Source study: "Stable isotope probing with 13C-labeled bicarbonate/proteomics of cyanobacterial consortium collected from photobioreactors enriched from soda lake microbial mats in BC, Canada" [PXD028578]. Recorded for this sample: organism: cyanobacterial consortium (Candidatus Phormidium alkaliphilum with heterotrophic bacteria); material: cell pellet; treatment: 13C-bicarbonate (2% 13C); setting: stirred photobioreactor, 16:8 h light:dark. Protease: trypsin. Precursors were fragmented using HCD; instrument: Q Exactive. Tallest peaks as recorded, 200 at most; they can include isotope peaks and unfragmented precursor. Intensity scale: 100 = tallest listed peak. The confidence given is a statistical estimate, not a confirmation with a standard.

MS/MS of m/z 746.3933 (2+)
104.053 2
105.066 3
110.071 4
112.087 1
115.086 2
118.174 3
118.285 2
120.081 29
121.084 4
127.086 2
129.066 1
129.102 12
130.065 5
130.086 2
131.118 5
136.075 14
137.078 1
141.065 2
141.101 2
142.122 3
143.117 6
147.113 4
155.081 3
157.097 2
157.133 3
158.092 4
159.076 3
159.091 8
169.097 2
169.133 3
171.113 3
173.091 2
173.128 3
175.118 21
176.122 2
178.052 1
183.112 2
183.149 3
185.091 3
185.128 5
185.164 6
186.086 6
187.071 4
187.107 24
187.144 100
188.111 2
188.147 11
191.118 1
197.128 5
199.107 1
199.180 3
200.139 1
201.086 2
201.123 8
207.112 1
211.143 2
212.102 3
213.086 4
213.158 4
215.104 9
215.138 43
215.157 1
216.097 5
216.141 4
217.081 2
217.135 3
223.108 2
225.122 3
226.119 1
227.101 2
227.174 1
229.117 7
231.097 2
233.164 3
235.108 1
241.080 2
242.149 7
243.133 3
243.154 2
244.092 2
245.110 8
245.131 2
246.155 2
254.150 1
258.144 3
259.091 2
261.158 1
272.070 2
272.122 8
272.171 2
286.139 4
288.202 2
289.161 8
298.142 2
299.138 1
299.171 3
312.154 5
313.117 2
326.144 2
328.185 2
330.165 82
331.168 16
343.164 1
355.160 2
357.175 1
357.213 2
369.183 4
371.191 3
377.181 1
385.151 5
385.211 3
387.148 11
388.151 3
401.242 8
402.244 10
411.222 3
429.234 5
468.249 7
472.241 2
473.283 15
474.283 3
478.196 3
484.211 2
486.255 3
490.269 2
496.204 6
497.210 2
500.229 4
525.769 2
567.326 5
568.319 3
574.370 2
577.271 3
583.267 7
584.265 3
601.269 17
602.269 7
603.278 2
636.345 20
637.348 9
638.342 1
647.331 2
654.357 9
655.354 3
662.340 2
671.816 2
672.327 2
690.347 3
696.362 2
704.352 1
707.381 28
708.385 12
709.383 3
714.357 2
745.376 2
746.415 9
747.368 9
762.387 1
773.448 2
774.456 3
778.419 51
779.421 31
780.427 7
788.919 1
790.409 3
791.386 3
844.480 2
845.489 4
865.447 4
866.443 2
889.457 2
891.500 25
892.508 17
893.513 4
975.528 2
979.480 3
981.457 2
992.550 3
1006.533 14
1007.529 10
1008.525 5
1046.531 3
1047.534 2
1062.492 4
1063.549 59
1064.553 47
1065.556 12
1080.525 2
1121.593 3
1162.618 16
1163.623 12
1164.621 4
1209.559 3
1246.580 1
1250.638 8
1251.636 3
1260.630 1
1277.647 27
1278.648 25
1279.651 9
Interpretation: TLDVGDIAAYALNR, near certain
Modifications: none
Formula: C65H106N18O22
Calculated monoisotopic mass: 1490.7729 Da
Precursor error: -0.6 ppm
Matched intensity: 68%
Bonds covered: 12 of 13
Order not fixed by the main ion series: T1-L2
What each peak is: immonium R-17 112.087 | internal VG-28 129.102 | immonium Y 136.075 | immonium Y+i 137.078 | internal VG 157.097 | internal IA-28 157.133 | y1-17 158.092 | y1 175.118 | y1+i 176.122 | internal IA 185.128 | internal DV-28 187.107 | a2 187.144 | internal DV-28+i 188.111 | a2+i 188.147 | b2-18 197.128 | internal LD-28 201.123 | internal AY-28 207.112 | internal DV 215.104 | b2 215.138 | b2+i 216.141 | internal LD 229.117 | internal AY 235.108 | internal DVG 272.122 | internal GDI 286.139 | y2 289.161 | internal ALN 299.171 | b3-18 312.154 | internal LDV 328.185 | b3 330.165 | b3+i 331.168 | internal GDIA 357.175 | internal DIAA 371.191 | internal AAYA 377.181 | internal DVGD 387.148 | internal DVGD+i 388.151 | y3 402.244 | b4-18 411.222 | b4 429.234 | b5-18 468.249 | y4 473.283 | y4+i 474.283 | b5 486.255 | b6-18 583.267 | y5 636.345 | y5+i 637.348 | y6 707.381 | y6+i 708.385 | y6+2i 709.383 | b7 714.357 | y7 778.419 | y7+i 779.421 | y7+2i 780.427 | y8 891.500 | y8+i 892.508 | y8+2i 893.513 | y9 1006.533 | y9+i 1007.529 | y9+2i 1008.525 | y10-17 1046.531 | y10-17+i 1047.534 | y10 1063.549 | y10+i 1064.553 | y10+2i 1065.556 | y11 1162.618 | y11+i 1163.623 | y11+2i 1164.621 | y12 1277.647 | y12+i 1278.648 | y12+2i 1279.651